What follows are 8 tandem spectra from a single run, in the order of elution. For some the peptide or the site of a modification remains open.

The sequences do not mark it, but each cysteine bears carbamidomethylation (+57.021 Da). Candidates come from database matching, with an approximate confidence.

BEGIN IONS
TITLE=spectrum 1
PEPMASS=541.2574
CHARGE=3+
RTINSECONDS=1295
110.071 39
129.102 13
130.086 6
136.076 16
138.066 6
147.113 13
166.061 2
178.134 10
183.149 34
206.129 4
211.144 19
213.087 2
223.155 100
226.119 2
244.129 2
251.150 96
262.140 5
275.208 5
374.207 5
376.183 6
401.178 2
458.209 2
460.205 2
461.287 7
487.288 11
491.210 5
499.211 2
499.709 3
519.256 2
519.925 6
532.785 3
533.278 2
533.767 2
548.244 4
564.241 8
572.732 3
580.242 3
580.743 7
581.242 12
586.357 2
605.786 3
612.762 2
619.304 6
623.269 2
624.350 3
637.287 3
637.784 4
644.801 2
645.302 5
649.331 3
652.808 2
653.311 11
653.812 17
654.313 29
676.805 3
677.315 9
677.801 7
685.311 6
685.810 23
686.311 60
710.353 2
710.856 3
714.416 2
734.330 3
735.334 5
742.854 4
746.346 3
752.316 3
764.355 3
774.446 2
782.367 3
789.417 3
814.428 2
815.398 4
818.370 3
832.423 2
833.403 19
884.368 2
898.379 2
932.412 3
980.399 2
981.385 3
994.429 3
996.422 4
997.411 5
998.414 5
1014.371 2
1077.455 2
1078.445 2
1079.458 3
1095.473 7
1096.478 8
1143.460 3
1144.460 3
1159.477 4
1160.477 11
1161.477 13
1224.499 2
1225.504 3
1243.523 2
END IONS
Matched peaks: 110.071: imm H, 129.102: y1-18, 130.086: y1-17, 136.076: imm Y, 147.113: y1, 183.149: int(LP-28), 211.144: int(LP), 223.155: a2, 244.129: y2-18, 251.150: b2, 262.140: y2, 374.207: int(PIY), 376.183: y3, 461.287: b4, 487.288: int(LPIY), 491.210: y8-17^2, 499.709: y8^2, 572.732: y9-17^2, 581.242: y9^2, 624.350: b5, 637.784: y10^2, 677.315: y11-18^2, 677.801: y11-17^2, 686.311: y11^2, 734.330: y12-17^2, 742.854: y12^2, 884.368: y7, 980.399: y8-18, 981.385: y8-17, 998.414: y8, 1143.460: y9-18, 1144.460: y9-17, 1161.477: y9
Peptide call: HLPIYNLDKNNDK with a calcium ion in place of two protons (+37.947 Da) (unlocalised)
Estimated probability: 90%
Alternatives: n/a

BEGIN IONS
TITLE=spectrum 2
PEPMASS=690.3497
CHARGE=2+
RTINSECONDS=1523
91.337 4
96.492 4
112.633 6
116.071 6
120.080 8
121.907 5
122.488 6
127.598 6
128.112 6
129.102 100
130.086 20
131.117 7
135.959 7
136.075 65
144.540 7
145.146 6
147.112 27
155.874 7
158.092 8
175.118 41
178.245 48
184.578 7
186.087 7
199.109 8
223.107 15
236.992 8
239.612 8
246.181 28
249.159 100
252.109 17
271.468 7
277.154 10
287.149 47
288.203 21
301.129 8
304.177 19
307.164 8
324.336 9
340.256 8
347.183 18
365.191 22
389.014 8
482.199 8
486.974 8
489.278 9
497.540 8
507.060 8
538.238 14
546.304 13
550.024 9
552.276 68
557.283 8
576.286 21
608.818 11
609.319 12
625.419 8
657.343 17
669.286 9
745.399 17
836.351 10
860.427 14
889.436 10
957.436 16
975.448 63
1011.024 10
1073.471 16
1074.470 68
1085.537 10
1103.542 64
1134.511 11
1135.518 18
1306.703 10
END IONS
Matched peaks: 129.102: y1-18, 130.086: y1-17, 136.075: imm Y, 147.112: y1, 186.087: int(AGG), 246.181: y2, 249.159: a2, 277.154: b2, 301.129: int(GGW), 489.278: y4, 546.304: y5, 552.276: y10^2, 608.818: y11^2, 609.319: y11^2 isotope, 745.399: y7, 860.427: y8, 957.436: y9-18, 975.448: y9, 1085.537: y10-18, 1103.542: y10, 1134.511: b10
Peptide call: YIKDDQAGGWVK
Estimated probability: 99%
Alternatives: n/a
Bond coverage: 9 of 11

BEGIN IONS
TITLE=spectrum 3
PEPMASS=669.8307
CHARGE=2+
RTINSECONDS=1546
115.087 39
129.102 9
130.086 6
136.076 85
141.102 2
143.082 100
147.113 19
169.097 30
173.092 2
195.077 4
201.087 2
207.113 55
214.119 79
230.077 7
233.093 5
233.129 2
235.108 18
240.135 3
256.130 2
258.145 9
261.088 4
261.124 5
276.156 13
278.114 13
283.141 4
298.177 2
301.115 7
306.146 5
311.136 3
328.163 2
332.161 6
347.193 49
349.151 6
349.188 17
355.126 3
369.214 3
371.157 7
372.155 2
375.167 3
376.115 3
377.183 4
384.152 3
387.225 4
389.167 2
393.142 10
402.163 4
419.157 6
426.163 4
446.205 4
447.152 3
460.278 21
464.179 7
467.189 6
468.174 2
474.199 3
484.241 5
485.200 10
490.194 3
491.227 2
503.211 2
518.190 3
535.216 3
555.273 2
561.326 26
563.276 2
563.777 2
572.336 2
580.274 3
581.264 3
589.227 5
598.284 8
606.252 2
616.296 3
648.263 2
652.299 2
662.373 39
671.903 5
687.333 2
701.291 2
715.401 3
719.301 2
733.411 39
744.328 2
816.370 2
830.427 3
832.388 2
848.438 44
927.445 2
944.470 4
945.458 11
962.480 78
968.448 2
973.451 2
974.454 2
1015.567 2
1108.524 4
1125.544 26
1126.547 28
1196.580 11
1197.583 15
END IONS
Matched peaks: 115.087: a2, 129.102: y1-18, 130.086: y1-17, 136.076: imm Y, 143.082: b2, 147.113: y1, 173.092: int(AT), 201.087: int(AE), 207.113: int(AY-28), 214.119: b3, 230.077: int(ND), 235.108: int(AY), 258.145: y2-18, 276.156: y2, 278.114: int(YN), 301.115: int(NDA), 306.146: int(AAY), 347.193: y3, 349.151: int(AYN), 349.188: a4, 377.183: b4, 387.225: int(ATTI), 389.167: int(DATT), 393.142: int(YND), 402.163: int(NDAT), 460.278: y4, 464.179: int(AYND), 474.199: b5-17, 491.227: b5, 561.326: y5, 563.276: y10^2, 563.777: y10^2 isotope, 589.227: b6-17, 606.252: b6, 662.373: y6, 715.401: y7-18, 733.411: y7, 830.427: y8-18, 848.438: y8, 944.470: y9-18, 945.458: y9-17, 962.480: y9, 974.454: b10-18, 1108.524: y10-17, 1125.544: y10, 1126.547: y10 isotope, 1196.580: y11, 1197.583: y11 isotope
Peptide call: AAAYNDATTIAEK
Estimated probability: 99%
Alternatives: n/a
Bond coverage: 11 of 12

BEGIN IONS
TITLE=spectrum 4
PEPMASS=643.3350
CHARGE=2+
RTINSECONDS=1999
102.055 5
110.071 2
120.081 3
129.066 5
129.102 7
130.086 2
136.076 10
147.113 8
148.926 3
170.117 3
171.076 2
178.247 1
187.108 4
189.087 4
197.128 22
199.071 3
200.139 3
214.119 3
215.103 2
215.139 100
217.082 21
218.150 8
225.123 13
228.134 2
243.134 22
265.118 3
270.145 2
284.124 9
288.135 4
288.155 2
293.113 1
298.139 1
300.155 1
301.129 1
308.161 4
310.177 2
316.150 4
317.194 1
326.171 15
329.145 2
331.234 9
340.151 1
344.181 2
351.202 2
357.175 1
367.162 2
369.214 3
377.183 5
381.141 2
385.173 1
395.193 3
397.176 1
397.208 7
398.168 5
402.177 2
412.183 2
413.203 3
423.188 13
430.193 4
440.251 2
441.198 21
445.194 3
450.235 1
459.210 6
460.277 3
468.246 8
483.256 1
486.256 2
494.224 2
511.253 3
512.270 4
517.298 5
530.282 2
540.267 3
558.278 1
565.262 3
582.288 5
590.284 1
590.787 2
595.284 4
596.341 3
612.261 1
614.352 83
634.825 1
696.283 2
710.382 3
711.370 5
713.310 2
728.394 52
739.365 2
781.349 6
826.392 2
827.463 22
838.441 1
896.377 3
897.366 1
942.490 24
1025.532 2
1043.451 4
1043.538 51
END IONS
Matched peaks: 102.055: a1, 129.102: y1-18, 130.086: y1-17, 147.113: y1, 187.108: int(DV-28), 189.087: int(TD-28), 199.071: int(TD-18), 200.139: y2-18, 214.119: int(VN), 215.103: int(DV), 215.139: a2, 217.082: int(TD), 218.150: y2, 225.123: b2-18, 243.134: b2, 284.124: int(PGE), 298.139: int(TDV-18), 300.155: int(GEL), 316.150: int(TDV), 326.171: b3-18, 329.145: int(DVN), 331.234: y3, 344.181: b3, 397.208: int(PGEL), 398.168: int(NPGE), 430.193: int(TDVN), 441.198: b4-18, 459.210: b4, 460.277: y4, 468.246: int(PGELA), 517.298: y5, 530.282: a5, 540.267: b5-18, 558.278: b5, 596.341: y6-18, 614.352: y6, 634.825: p-17^2, 710.382: y7-18, 711.370: y7-17, 728.394: y7, 826.392: b8, 827.463: y8, 942.490: y9, 1025.532: y10-18, 1043.538: y10
Peptide call: EITDVNPGELAK
Estimated probability: 99%
Alternatives: n/a
Bond coverage: 10 of 11 | Protein's organism: Prevotella intermedia

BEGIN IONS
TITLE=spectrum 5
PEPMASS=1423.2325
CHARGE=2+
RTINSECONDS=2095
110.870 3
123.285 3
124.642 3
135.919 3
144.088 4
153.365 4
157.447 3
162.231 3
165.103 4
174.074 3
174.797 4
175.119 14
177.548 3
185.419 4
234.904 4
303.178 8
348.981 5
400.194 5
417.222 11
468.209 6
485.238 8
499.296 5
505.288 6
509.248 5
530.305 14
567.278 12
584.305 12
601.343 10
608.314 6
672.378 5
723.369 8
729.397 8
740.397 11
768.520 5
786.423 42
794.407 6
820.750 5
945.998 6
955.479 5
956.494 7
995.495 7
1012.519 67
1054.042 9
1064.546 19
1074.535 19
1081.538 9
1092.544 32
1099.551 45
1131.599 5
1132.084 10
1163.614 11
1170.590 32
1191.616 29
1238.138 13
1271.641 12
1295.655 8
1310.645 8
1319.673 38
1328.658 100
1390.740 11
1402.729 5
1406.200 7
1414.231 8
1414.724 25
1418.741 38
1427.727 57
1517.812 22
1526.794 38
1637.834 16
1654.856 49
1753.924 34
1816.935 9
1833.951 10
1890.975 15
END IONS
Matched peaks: 175.119: y1, 303.178: y2, 400.194: y3-17, 417.222: y3, 468.209: b5-17, 485.238: b5, 530.305: y4, 567.278: b6-17, 584.305: b6, 601.343: y5, 672.378: y6, 723.369: b7-17, 729.397: y7, 740.397: b7, 786.423: y8, 794.407: b8-17, 945.998: y19^2, 955.479: b10, 995.495: y10-17, 1012.519: y10, 1064.546: a11, 1074.535: b11-18, 1081.538: y11-18, 1092.544: b11, 1099.551: y11, 1163.614: a12, 1170.590: y12, 1191.616: b12, 1238.138: y25^2, 1271.641: y13, 1295.655: y26^2, 1310.645: y14-18, 1319.673: b13, 1328.658: y14, 1390.740: a14, 1414.231: p-18^2, 1414.724: p-17^2, 1418.741: b14, 1427.727: y15, 1517.812: b15, 1526.794: y16, 1637.834: y17-17, 1654.856: y17, 1753.924: y18, 1816.935: b19-17, 1833.951: b19, 1890.975: y19
Peptide call: AALDNVK(fo)AGSHVQVVGTASPEGGAALNQR
Estimated probability: 90%
Alternatives: n/a
Bond coverage: 23 of 28

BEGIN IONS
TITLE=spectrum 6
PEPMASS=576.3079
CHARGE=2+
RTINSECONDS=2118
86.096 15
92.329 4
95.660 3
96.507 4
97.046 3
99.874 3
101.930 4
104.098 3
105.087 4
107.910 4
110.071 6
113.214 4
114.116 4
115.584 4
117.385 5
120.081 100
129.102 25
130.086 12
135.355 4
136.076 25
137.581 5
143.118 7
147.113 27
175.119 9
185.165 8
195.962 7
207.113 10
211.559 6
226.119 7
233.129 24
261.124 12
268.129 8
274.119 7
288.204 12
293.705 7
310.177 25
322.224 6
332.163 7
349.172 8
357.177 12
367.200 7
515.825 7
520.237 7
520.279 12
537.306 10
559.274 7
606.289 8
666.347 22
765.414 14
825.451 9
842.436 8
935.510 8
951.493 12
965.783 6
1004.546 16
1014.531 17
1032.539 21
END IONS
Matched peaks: 86.096: imm L/I, 120.081: imm F, 129.102: y1-18, 130.086: y1-17, 136.076: imm Y, 147.113: y1, 274.119: b3, 310.177: y2, 357.177: int(VEQ), 520.237: int(EQVY), 520.279: y4-17, 537.306: y4, 666.347: y5, 765.414: y6, 842.436: b8, 935.510: y8, 1004.546: y9
Peptide call: FS(-h2o)GLVEQVYK
Estimated probability: 90%
Alternatives: n/a
Bond coverage: 8 of 9

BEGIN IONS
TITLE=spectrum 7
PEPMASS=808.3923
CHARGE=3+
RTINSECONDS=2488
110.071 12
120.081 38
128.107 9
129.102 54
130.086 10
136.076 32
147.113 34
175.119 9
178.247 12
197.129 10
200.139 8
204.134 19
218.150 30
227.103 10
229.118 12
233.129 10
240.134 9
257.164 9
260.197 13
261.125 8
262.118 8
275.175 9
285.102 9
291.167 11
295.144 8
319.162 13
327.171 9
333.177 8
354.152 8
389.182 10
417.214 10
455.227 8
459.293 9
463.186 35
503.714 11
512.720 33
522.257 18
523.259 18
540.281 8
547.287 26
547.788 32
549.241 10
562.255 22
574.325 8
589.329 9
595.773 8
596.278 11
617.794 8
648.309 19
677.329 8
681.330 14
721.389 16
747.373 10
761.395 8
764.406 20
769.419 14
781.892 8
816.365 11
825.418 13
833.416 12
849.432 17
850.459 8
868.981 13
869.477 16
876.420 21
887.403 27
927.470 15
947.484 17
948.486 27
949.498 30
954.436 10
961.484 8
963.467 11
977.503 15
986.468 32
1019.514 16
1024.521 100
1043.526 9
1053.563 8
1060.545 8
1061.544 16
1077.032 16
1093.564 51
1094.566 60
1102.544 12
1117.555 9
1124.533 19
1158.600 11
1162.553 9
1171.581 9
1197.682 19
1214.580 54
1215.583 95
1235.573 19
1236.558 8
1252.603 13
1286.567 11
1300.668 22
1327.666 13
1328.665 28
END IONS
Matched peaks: 110.071: imm H, 136.076: imm Y, 175.119: y1, 285.102: b2, 354.152: b6^2, 389.182: int(PYQ), 417.214: int(W(diox)VV), 463.186: b7^2, 503.714: b8-18^2, 512.720: b8^2, 523.259: y5, 562.255: b9^2, 747.373: y7-17, 764.406: y7, 927.470: y8, 1024.521: y9, 1286.567: b10, 1300.668: y11
Peptide call: M(ox)HIGDHW(diox)VVYIPYQLGYGAR
Estimated probability: 85%
Alternatives: something else (confidence 15%)
Bond coverage: 11 of 19

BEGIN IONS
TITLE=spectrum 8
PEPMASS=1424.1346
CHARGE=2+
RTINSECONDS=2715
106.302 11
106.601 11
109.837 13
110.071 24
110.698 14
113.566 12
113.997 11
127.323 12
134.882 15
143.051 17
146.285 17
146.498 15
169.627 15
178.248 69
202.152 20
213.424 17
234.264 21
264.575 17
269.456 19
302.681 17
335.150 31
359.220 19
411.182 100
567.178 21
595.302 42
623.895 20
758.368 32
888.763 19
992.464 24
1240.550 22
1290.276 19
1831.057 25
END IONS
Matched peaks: 110.071: imm H, 335.150: y2, 411.182: b3, 595.302: b5, 758.368: b6, 992.464: y8
Peptide call: CIHIAYIAEGYTDAEM(ox)PAFLNDCR picked at isotope +1
Estimated probability: 60%
Alternatives: something else (confidence 40%)

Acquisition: The sample comes from Prevotella intermedia ATCC 25611 = DSM 20706. Recorded for this sample: strain: ATCC 25611. Proteins were cut into peptides with trypsin. Instrument for these spectra: Orbitrap Fusion Lumos.